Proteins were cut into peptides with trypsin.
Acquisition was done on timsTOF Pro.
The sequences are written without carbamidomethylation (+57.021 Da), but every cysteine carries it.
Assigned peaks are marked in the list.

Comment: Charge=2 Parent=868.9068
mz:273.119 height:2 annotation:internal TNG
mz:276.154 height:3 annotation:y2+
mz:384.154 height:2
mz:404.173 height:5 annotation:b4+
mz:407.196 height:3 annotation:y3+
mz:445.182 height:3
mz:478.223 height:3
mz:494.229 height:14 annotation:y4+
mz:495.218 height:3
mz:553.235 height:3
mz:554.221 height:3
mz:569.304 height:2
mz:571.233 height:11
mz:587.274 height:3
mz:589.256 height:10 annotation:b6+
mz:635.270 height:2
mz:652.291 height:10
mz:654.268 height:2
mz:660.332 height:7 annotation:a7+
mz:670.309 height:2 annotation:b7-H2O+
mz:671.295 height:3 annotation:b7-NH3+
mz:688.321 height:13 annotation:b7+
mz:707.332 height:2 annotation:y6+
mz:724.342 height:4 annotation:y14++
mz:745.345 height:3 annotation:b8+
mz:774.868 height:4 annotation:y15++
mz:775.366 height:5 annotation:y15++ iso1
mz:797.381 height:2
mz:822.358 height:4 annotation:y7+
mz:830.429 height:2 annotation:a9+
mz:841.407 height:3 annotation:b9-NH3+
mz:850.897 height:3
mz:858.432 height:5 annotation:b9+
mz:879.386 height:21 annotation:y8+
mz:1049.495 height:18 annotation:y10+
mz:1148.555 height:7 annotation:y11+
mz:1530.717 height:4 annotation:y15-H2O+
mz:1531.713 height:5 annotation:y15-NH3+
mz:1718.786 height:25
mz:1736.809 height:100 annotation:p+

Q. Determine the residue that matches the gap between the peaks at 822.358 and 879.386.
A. Here the gap is 57.028, a match for glycine (G) with its residue mass of 57.021.

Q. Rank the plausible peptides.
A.
  TSTNGQVGIGDNVSMEK	high

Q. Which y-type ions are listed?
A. y2, y3, y4, y6, y7, y8, y10, y11, y14 and y15.

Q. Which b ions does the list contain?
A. b4, b6, b7, b8 and b9.

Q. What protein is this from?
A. Outer membrane autotransporter barrel domain protein (Amuc_0687, B2UPY9), residues 150 to 166.

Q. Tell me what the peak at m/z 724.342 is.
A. The peak at m/z 724.342 is y14++: the last 14 residues (NGQVGIGDNVSMEK), charge 2+.